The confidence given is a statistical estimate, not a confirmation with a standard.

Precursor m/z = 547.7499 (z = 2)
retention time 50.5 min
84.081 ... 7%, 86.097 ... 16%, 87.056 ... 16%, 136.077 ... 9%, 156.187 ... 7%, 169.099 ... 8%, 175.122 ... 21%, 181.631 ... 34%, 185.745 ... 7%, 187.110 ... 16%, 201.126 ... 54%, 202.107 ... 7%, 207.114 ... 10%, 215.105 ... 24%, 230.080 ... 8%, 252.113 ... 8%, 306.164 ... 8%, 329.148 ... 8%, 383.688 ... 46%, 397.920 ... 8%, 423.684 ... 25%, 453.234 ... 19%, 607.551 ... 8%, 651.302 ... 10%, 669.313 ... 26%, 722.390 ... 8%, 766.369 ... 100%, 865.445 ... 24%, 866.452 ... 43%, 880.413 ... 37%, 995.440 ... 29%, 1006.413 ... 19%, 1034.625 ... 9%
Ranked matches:
#1 VDNPSEFMR (99%)
PTMs: none
Formula: C46H71N13O16S
Explained intensity: 54%
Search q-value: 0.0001
Precursor neutral mass: 1093.485 Da
Fragment annotation: 87.056 is imm N | 175.122 is y(1) | 187.110 is a(2) | 215.105 is b(2) | 230.080 is int(DN) | 306.164 is y(2) | 329.148 is b(3) | 383.688 is y(6)²⁺ | 453.234 is y(3) | 651.302 is y(5)-H2O | 669.313 is y(5) | 766.369 is y(6) | 880.413 is y(7) | 995.440 is y(8)

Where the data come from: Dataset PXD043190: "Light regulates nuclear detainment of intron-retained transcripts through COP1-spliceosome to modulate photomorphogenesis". The sample was taken from Arabidopsis thaliana. The sample: genotype: DCS1 overexpression (YFP tag); treatment: immunoprecipitation bait DCS1 (YFP tag). Peptides were produced with trypsin as the protease. Run on Orbitrap Fusion, fragmented with HCD.